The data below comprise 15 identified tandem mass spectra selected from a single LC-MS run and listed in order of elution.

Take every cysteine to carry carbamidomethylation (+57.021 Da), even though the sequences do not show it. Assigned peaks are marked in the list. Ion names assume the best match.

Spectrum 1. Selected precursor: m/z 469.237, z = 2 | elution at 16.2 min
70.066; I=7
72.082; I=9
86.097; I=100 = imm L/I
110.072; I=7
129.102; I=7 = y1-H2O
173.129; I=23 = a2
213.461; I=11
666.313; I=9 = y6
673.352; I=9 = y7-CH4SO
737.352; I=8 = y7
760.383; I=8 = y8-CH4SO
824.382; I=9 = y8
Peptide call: LSAM[Oxidation]TAAEK
Est. probability: 0.90
Matched intensity: 84%; Cleavages seen: 3 of 8; Stretches of unproven order: M4-K9

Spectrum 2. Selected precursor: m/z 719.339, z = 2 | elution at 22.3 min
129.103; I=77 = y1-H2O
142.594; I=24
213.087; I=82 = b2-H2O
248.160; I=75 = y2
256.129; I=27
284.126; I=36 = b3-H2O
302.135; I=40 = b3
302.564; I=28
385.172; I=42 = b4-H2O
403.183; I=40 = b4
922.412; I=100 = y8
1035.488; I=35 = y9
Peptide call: [Acetyl]-STATLSKDDNDTK
Est. probability: 0.90
Matched intensity: 87%; Cleavages seen: 4 of 12; Stretches of unproven order: S1-A3, S6-D11, T12-K13

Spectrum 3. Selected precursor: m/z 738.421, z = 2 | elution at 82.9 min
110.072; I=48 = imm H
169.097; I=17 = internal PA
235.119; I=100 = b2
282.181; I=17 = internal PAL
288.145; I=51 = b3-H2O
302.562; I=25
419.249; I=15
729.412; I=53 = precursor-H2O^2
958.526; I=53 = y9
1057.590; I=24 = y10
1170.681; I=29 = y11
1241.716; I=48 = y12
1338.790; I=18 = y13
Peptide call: HPALVAALTEQLGR
Est. probability: 0.90
Matched intensity: 92%; Cleavages seen: 5 of 13; Stretches of unproven order: A6-R14

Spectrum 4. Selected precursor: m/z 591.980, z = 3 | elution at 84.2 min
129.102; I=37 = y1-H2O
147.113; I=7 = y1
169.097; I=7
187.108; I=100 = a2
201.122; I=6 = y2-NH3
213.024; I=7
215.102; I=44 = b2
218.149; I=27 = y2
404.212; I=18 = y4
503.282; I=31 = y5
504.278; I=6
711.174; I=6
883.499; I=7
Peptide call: DVLGTAKDEAATVVGEAK
Est. probability: 0.90
Matched intensity: 89%; Cleavages seen: 5 of 17; Stretches of unproven order: D1-V2, L3-V13, G15-E16

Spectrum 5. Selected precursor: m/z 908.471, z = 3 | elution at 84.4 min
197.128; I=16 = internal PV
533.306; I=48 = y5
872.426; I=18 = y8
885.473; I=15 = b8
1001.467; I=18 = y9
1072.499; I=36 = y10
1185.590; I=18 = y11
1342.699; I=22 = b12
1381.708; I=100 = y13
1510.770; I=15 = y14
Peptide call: KWLETAGVNTLEPVIAESHDGTISR
Est. probability: 0.90
Matched intensity: 100%; Cleavages seen: 8 of 24; Stretches of unproven order: K1-V8, N9-L11, P13-V14, S18-D20, G21-R25

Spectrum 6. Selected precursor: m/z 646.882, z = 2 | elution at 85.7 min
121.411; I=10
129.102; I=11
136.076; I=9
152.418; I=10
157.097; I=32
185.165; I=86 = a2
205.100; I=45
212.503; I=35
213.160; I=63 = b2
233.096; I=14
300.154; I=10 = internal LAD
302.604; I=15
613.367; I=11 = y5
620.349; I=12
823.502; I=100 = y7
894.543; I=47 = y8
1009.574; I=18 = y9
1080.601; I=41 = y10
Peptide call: VLADAPLPELVR
Est. probability: 0.90
Matched intensity: 66%; Cleavages seen: 5 of 11; Stretches of unproven order: V1-L2, P6-L7, P8-R12

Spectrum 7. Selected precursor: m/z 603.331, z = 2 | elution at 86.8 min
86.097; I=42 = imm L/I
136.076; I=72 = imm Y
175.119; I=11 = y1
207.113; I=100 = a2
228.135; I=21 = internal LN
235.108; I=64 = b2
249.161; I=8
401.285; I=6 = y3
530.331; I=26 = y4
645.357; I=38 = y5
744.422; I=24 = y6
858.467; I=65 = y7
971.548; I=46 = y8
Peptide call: AYLNVDEIIR
Est. probability: 0.99
Matched intensity: 99%; Cleavages seen: 7 of 9; Stretches of unproven order: A1-Y2

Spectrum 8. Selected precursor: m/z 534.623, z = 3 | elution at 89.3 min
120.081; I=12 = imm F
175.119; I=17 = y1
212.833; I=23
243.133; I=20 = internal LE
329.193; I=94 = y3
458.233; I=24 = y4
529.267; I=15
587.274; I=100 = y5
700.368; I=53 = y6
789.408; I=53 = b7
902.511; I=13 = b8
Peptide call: FLKDVADILEEPGR
Est. probability: 0.90
Matched intensity: 91%; Cleavages seen: 6 of 13; Stretches of unproven order: F1-D7, P12-G13

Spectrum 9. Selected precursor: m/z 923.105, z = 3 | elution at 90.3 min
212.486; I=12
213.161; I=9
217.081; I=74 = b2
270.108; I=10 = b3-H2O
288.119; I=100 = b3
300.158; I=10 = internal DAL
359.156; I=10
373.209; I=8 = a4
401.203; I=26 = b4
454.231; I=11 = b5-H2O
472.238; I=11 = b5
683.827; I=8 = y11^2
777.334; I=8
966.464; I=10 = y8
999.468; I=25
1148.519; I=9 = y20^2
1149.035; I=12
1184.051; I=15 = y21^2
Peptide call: TDALAADLLTSDVDERDQQFTTGER
Est. probability: 0.90
Matched intensity: 80%; Cleavages seen: 6 of 24; Stretches of unproven order: T1-D2, A6-D14, E15-D17, Q18-R25

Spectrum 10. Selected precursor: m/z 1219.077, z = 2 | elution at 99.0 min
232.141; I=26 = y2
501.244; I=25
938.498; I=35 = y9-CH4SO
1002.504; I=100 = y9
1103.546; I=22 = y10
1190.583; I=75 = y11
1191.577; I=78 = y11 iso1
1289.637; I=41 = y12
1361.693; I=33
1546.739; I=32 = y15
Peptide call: VADGWTNFDAAVSTPELM[Oxidation]GQVGR
Est. probability: 0.90
Matched intensity: 88%; Cleavages seen: 6 of 22; Stretches of unproven order: V1-F8, D9-A11, P15-V21, G22-R23

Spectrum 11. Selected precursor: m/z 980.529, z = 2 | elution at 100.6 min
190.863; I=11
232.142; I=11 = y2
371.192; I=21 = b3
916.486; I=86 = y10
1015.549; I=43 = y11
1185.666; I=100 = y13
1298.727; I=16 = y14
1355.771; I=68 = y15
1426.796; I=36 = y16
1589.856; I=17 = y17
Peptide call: LEQYAGLGLVGGATGELVGR
Est. probability: 0.90
Matched intensity: 97%; Cleavages seen: 8 of 19; Stretches of unproven order: L1-Q3, G8-L9, G11-V18, G19-R20

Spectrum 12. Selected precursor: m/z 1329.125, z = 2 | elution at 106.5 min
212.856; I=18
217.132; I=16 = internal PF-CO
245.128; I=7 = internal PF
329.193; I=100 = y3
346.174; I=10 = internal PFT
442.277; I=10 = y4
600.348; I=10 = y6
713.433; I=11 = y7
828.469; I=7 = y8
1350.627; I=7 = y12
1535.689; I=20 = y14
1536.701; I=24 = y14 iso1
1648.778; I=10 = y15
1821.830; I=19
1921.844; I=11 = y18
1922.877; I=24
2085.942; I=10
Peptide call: GAVPFTYTGDLGQYDEDDIASIPGR
Est. probability: 0.90
Matched intensity: 78%; Cleavages seen: 9 of 24; Stretches of unproven order: G1-Y7, T8-D10, G12-Q13, Y14-D17, A20-S21, P23-R25

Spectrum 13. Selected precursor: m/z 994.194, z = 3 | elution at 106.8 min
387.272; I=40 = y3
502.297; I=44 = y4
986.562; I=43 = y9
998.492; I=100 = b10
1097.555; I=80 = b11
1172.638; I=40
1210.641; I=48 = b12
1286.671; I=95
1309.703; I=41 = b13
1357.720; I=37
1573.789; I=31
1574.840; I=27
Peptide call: AEALRDAGVDVLVVDTANGQSQGVIDLVR
Est. probability: 0.90
Matched intensity: 63%; Cleavages seen: 7 of 28; Stretches of unproven order: A1-D10, V14-Q20, S21-I25, L27-R29

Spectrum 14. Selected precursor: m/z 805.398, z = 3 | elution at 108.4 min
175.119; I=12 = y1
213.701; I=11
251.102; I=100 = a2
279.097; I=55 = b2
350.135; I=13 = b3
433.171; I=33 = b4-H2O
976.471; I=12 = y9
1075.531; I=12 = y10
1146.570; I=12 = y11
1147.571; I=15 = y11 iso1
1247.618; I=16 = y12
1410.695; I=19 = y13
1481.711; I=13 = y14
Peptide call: DYATIINAAAYTAVDKAETAEGR
Est. probability: 0.90
Matched intensity: 97%; Cleavages seen: 9 of 22; Stretches of unproven order: D1-Y2, T4-A9, D15-G22

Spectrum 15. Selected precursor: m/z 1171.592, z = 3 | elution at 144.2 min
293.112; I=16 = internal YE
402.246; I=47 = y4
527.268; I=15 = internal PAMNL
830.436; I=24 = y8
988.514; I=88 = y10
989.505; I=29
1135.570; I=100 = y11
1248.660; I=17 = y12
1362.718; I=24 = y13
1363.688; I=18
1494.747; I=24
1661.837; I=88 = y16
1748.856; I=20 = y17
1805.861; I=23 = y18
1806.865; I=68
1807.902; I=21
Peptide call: DLYEKPNNVFVAGFIGSPAMNLFSADLAEGGIR
Est. probability: 0.90
Matched intensity: 74%; Cleavages seen: 9 of 32; Stretches of unproven order: D1-I15, P18-M20, S24-A25, D26-E29, G30-R33

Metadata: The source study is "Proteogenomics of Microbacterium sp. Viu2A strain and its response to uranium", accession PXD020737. Organism(s): Microbacterium sp. The sample: strain: Viu2A. The proteins underwent trypsin digestion. Instrument of acquisition: Q Exactive HF.